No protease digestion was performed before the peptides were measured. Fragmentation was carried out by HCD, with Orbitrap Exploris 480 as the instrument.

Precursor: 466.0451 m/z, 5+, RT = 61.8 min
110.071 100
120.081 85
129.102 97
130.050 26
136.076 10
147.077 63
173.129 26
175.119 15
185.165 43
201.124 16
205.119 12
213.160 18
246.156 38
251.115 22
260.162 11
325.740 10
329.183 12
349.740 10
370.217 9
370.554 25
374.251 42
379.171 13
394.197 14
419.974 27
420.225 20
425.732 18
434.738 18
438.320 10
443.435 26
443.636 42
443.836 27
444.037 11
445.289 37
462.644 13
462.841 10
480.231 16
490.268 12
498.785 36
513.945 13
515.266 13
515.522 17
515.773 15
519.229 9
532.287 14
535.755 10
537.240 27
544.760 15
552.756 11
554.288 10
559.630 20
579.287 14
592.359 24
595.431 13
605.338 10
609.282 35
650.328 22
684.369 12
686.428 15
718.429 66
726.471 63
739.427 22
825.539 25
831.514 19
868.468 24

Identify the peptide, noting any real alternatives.
#1 (+42.01)-AHQTGIHATEELKEFFAKAR (almost certain)

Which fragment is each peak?
H immonium = 110.07; F immonium = 120.08; y(1) = 175.12; y(2) = 246.16; b(2) = 251.12; y(6)(2+) = 370.22; y(9)(3+) = 370.55; y(3) = 374.25; b(3) = 379.17; b(7)(2+) = 394.20; y(7)-18(2+) = 425.73; y(7)(2+) = 434.74; y(19)(5+) = 443.44; y(19)(5+)+i = 443.64; y(19)(5+)+2i = 443.84; y(19)(5+)+3i = 444.04; y(4) = 445.29; precursor-17(5+) = 462.64; precursor-17(5+)+i = 462.84; y(12)(3+) = 490.27; y(8)(2+) = 498.79; y(13)(3+) = 513.95; b(5)-18 = 519.23; b(10)-18(2+) = 535.76; b(5) = 537.24; b(10)(2+) = 544.76; y(14)(3+) = 559.63; y(5) = 592.36; b(11)(2+) = 609.28; b(6) = 650.33; y(11)(2+) = 684.37; y(6) = 739.43; y(7) = 868.47